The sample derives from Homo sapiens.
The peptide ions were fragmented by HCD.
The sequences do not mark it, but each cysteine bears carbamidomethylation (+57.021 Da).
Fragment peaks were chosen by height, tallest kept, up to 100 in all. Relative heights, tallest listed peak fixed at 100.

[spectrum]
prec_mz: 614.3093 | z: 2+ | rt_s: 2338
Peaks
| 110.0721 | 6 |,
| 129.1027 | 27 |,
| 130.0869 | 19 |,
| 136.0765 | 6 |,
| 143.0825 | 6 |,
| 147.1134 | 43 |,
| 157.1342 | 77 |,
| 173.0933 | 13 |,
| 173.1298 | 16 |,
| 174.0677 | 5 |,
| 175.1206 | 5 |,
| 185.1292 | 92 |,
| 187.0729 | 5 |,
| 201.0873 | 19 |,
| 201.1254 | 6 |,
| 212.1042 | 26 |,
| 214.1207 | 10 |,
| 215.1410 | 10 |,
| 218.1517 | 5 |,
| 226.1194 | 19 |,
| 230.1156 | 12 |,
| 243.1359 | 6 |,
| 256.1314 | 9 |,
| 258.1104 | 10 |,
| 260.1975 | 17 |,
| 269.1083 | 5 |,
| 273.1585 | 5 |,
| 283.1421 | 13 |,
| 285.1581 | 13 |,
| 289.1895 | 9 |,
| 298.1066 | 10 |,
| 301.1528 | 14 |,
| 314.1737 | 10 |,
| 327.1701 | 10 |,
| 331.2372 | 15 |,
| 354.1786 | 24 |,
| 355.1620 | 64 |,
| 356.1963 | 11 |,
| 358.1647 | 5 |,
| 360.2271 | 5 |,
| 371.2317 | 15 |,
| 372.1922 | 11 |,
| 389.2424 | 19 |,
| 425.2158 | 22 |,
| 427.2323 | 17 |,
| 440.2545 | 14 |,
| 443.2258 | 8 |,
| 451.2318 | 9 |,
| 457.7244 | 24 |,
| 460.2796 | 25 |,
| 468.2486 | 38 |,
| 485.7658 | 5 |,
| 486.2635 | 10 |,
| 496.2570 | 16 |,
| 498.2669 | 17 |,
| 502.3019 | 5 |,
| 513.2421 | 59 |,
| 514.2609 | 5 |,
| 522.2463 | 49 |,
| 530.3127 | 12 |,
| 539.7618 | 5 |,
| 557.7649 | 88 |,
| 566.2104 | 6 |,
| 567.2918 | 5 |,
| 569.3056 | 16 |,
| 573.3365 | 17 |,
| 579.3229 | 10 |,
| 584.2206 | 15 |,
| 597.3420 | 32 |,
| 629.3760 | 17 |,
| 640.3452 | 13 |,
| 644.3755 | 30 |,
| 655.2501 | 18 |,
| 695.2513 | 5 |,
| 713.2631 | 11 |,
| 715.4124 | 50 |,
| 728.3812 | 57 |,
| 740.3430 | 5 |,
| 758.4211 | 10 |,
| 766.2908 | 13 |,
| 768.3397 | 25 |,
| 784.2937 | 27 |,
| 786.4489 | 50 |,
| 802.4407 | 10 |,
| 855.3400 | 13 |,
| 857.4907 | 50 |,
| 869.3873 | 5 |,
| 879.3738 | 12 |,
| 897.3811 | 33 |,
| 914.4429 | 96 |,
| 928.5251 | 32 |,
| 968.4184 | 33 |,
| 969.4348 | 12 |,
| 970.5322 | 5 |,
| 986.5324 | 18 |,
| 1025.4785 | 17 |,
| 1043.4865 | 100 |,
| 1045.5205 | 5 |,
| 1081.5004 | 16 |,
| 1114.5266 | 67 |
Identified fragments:
110.0721,immonium H
129.1027,y1-H2O
130.0869,y1-NH3
147.1134,y1
157.1342,a2
173.0933,int(AE-CO)
185.1292,b2
187.0729,int(EG)
201.0873,int(AE)
258.1104,int(AEG)
260.1975,y2
269.1083,int(MH)
314.1737,b3
331.2372,y3
451.2318,int(HEAI)
457.7244,y8++
460.2796,y4
513.2421,y9-H2O++
522.2463,y9++
557.7649,y10++
579.3229,y5-H2O
597.3420,y5
728.3812,y6
740.3430,a7
768.3397,b7
869.3873,a8
879.3738,b8-H2O
897.3811,b8
914.4429,y8
968.4184,b9
1025.4785,y9-H2O
1043.4865,y9
1081.5004,b10
1114.5266,y10
ID: IAEGEMHEAIK 99%
PTMs: none; Molecular formula: C52H86N14O18S; Calculated mass: 1226.5965 Da; Mass error: +6.1 ppm; Intensity explained: 53%; Source protein: Importin-5 (IPO5, O00410); Location: 1042-1052